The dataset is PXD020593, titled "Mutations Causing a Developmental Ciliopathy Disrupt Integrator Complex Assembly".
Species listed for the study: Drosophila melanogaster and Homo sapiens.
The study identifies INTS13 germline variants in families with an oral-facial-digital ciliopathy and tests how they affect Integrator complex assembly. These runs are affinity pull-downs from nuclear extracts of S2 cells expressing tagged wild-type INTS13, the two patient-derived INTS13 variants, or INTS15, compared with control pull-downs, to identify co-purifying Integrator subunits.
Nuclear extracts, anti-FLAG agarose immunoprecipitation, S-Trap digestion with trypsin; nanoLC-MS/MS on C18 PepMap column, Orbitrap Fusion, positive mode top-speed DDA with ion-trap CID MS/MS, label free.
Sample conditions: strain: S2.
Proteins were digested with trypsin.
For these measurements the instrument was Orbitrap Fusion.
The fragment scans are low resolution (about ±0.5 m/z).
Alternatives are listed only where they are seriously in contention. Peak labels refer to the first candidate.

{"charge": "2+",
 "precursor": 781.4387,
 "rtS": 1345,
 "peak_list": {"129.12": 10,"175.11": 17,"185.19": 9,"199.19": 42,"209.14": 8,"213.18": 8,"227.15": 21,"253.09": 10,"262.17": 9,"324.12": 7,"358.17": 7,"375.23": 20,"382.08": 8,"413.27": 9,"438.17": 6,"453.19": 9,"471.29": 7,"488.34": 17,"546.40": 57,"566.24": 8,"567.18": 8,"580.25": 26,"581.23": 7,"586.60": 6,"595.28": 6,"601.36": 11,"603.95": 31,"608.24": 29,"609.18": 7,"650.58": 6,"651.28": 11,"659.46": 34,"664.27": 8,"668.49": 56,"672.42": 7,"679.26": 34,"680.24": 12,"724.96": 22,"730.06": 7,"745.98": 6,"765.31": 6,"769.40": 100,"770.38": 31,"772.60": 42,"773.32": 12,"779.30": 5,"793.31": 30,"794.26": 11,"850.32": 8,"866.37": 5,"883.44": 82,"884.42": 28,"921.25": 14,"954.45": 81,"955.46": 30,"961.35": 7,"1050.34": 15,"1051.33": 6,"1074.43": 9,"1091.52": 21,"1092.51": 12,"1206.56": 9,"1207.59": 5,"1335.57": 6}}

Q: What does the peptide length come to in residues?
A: Peptide length = 14 residues.

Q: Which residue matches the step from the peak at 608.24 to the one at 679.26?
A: The residue mass of alanine (A) is 71.04, which matches the gap of 71.02.

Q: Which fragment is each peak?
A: 175.11 [y1]; 375.23 [y3]; 488.34 [y4]; 601.36 [y5]; 672.42 [y6]; 769.40 [y7]; 883.44 [y8]; 954.45 [y9]; 1091.52 [y10]; 546.40 [y10++]; 1206.56 [y11]; 603.95 [y11++]; 1335.57 [y12]; 668.49 [y12++]; 724.96 [y13++]; 227.15 [b2]; 608.24 [b5]; 679.26 [b6]; 793.31 [b7]; 961.35 [b9]; 1074.43 [b10]; 358.17 [y3-NH3]; 866.37 [y8-NH3]; 659.46 [y12-H2O++]; 209.14 [b2-H2O]; 453.19 [b4-H2O]; 199.19 [a2]; 580.25 [a5]; 651.28 [a6]; 765.31 [a7]; 772.60 [precursor-H2O++]; 773.32 [precursor-NH3++]; 609.18 [b5 M+1]; 680.24 [b6 M+1]; 770.38 [y7 M+1]; 794.26 [b7 M+1]; 884.42 [y8 M+1]; 955.46 [y9 M+1]; 1092.51 [y10 M+1]; 1207.59 [y11 M+1]

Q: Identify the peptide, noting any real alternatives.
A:
1. LIEDHANPALLSLR, firm, 99%

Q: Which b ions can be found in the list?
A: b2, b5, b6, b7, b9 and b10.

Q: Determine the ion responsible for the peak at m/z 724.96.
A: That peak, m/z 724.96, is y13++: the last 13 residues (IEDHANPALLSLR), charge 2+.

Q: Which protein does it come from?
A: Integrator complex subunit 3 (IntS3, Q7PLS8, Drosophila melanogaster), residues 193 to 206.

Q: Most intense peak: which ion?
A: The ion at m/z 769.40 is y7, corresponding to the last 7 residues (PALLSLR), charge 1+.